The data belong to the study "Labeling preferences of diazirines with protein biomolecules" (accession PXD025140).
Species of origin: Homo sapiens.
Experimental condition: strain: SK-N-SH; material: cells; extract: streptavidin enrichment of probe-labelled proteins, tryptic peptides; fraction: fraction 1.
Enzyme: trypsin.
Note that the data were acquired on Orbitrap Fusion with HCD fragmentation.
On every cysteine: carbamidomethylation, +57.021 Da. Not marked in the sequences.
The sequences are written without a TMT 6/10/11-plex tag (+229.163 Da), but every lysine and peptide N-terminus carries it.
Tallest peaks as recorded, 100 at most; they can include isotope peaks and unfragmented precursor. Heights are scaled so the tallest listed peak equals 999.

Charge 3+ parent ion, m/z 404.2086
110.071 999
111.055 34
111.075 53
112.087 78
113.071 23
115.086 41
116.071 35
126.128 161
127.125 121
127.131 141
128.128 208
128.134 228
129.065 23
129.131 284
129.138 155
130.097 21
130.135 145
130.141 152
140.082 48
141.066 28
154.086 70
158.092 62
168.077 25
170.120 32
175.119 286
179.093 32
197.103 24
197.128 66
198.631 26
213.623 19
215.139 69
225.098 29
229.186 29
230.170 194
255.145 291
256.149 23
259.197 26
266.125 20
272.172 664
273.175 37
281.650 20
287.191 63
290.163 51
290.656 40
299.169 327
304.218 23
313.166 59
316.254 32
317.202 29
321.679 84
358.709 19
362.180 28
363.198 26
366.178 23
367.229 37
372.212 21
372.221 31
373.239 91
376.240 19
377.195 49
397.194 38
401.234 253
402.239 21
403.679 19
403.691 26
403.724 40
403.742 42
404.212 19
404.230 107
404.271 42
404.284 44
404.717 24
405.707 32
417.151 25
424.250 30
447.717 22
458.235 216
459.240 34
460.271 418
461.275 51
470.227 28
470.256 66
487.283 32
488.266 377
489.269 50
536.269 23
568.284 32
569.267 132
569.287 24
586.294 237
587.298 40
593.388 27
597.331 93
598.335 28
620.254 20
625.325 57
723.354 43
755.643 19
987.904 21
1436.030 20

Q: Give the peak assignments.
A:
110.071  imm. H
111.075  imm. H 13C
112.087  imm. R-NH3
126.128  reporter
127.125  reporter
127.131  reporter
128.128  reporter
128.134  reporter
129.131  reporter
129.138  reporter
130.135  reporter
130.141  reporter
158.092  y1-NH3+
175.119  y1+
197.103  internal SH-CO
225.098  internal SH
230.170  tag ion
255.145  y2-NH3+
256.149  y2-NH3+ 13C
259.197  a1+
266.125  internal HQ
272.172  y2+
273.175  y2+ 13C
287.191  b1+
313.166  b4++
362.180  y6++
373.239  a2+
377.195  b5++
397.194  b6-NH3++
401.234  b2+
402.239  b2+ 13C
404.212  prec+++
458.235  y4+
459.240  y4+ 13C
460.271  a3+
461.275  a3+ 13C
470.227  b7++
470.256  b3-H2O+
488.266  b3+
489.269  b3+ 13C
568.284  y5-H2O+
569.267  y5-NH3+
569.287  y5-H2O+ 13C
586.294  y5+
587.298  y5+ 13C
597.331  a4+
598.335  a4+ 13C
625.325  b4+
723.354  y6+

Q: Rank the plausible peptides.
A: GNSHQGEPR (secure, 99%)